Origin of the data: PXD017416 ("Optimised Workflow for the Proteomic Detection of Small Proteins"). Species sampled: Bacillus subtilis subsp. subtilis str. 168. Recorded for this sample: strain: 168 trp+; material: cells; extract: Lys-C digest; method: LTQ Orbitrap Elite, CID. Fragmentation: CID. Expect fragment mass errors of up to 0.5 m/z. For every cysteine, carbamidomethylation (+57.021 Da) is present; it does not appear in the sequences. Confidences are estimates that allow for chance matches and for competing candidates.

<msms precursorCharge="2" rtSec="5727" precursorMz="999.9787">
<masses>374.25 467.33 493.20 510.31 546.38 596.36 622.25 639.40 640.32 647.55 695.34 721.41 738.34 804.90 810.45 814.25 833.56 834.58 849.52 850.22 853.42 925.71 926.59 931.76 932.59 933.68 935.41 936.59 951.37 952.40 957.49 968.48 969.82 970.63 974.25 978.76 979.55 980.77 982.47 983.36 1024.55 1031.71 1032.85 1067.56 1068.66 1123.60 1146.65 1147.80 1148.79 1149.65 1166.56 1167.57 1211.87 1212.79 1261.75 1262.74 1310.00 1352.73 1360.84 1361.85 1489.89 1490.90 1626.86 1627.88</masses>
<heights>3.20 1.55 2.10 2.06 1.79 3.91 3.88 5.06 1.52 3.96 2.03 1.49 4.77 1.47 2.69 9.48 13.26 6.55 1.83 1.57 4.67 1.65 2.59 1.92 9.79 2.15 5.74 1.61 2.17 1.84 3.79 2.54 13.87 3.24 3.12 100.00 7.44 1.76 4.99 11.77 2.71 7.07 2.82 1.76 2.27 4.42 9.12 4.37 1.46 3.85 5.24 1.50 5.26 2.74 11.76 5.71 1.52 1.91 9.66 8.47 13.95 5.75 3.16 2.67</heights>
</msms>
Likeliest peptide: (+43.01)-SGNAHEVDDVVWTTAGGIK
Conf.: 80%
Alternatives: something unlisted (prob. 20%)
Assigned peaks: 374.25 [y4+], 546.38 [y6+], 647.55 [y7+], 833.56 [y8+], 932.59 [y9+], 1031.71 [y10+], 1146.65 [y11+], 1261.75 [y12+], 1360.84 [y13+], 1489.89 [y14+], 1626.86 [y15+], 814.25 [y15++], 510.31 [b5+], 639.40 [b6+], 738.34 [b7+], 853.42 [b8+], 968.48 [b9+], 1067.56 [b10+], 1166.56 [b11+], 1352.73 [b12+], 493.20 [b5-NH3+], 622.25 [b6-NH3+], 721.41 [b7-NH3+], 951.37 [b9-NH3+], 1149.65 [b11-NH3+], 640.32 [b6+ M+1], 834.58 [y8+ M+1], 933.68 [y9+ M+1], 1032.85 [y10+ M+1], 1147.80 [y11+ M+1], 1167.57 [b11+ M+1], 1262.74 [y12+ M+1], 1361.85 [y13+ M+1], 1490.90 [y14+ M+1], 1627.88 [y15+ M+1]